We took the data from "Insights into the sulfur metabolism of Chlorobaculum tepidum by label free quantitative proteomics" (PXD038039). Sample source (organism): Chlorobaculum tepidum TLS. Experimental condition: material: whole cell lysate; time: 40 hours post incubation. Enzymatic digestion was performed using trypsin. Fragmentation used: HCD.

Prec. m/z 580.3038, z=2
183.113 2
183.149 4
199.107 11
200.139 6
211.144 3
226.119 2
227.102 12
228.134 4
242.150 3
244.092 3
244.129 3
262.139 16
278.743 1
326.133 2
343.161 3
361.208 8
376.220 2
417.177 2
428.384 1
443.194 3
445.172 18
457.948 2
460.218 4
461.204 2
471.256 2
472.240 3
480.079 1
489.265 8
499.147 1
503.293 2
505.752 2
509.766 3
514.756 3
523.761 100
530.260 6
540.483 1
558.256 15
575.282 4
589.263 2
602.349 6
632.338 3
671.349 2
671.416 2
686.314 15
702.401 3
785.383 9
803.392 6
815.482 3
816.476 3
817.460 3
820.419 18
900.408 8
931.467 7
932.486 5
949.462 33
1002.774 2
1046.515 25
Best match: IPEW[Dioxidation]IQVDK [probable]
Calculated monoisotopic mass: 1158.5921 Da | Intensity explained: 83% | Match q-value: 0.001 | From protein: Small ribosomal subunit protein uS4 (rpsD, P59129) | Protein positions: 164-172 | Observed mass: 1158.593 Da
Fragment matches: 183.149: a2+ | 199.107: internal PE-CO | 200.139: internal QV-CO | 211.144: b2+ | 227.102: internal PE | 228.134: internal QV | 242.150: internal IQ | 244.129: y2-H2O+ | 262.139: y2+ | 343.161: internal QVD | 361.208: y3+ | 443.194: internal EW[Dioxidation]I-H2O | 445.172: internal PEW[Dioxidation] | 460.218: internal W[Dioxidation]IQ | 461.204: internal EW[Dioxidation]I | 471.256: y4-H2O+ | 472.240: y4-NH3+ | 489.265: y4+ | 514.756: y8-H2O++ | 523.761: y8++ | 530.260: a4+ | 558.256: b4+ | 589.263: internal EW[Dioxidation]IQ | 602.349: y5+ | 686.314: internal PEW[Dioxidation]IQ | 785.383: internal PEW[Dioxidation]IQV | 803.392: y6-NH3+ | 820.419: y6+ | 949.462: y7+ | 1046.515: y8+